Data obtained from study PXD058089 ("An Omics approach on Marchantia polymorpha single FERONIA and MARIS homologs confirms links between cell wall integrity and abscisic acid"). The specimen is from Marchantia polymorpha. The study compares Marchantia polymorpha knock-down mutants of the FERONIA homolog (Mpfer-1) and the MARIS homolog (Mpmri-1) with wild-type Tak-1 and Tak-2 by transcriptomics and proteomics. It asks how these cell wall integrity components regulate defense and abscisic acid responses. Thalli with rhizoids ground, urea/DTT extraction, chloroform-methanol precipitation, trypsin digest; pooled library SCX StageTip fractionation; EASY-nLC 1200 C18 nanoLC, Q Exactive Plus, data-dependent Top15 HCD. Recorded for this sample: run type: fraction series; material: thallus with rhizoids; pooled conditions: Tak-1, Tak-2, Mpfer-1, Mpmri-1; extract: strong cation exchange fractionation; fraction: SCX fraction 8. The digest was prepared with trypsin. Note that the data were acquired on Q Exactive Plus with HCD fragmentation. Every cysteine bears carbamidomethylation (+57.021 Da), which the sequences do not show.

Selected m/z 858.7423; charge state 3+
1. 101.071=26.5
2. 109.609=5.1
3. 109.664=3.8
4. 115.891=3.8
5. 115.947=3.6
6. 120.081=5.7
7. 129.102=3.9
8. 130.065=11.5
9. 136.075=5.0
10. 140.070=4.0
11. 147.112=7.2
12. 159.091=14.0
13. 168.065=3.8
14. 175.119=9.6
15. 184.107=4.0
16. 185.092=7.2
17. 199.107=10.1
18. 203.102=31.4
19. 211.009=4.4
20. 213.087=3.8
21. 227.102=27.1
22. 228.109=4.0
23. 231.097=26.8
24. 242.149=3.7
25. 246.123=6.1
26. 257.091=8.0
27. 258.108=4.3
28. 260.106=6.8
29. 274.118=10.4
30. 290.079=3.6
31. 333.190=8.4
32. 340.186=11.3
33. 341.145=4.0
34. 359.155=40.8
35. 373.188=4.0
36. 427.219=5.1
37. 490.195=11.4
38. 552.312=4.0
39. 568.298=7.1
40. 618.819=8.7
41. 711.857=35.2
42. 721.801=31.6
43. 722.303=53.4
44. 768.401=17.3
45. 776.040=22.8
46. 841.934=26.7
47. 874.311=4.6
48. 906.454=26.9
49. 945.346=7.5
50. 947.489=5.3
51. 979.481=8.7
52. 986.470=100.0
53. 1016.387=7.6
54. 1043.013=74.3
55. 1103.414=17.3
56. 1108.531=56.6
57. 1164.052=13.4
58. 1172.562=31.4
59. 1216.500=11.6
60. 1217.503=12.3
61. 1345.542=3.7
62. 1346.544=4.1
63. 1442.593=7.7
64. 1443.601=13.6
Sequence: TEQMLCEFIWTRPNSETIYR 99%
Molecular formula: C113H172N30O35S2
Mass error: +0.3 ppm
Cleavages seen: 12 of 19
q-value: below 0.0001
Measured neutral mass: 2573.205 Da
What each peak is:
ion	m/z
Imm-Q	101.071
Imm-F	120.081
Imm-Y	136.075
Imm-W	159.091
y(1)	175.119
a(2)	203.102
b(2)-H2O	213.087
b(2)	231.097
internal-EQ	258.108
internal-QM	260.106
internal-CE	290.079
b(3)-H2O	341.145
b(3)	359.155
internal-QML	373.188
b(4)	490.195
y(4)	552.312
y(9)++	568.298
y(10)++	618.819
y(11)++	711.857
y(13)++	841.934
y(14)++	906.454
y(8)	979.481
y(15)++	986.470
y(16)++	1043.013
y(17)++	1108.531
y(18)-NH3++	1164.052
y(18)++	1172.562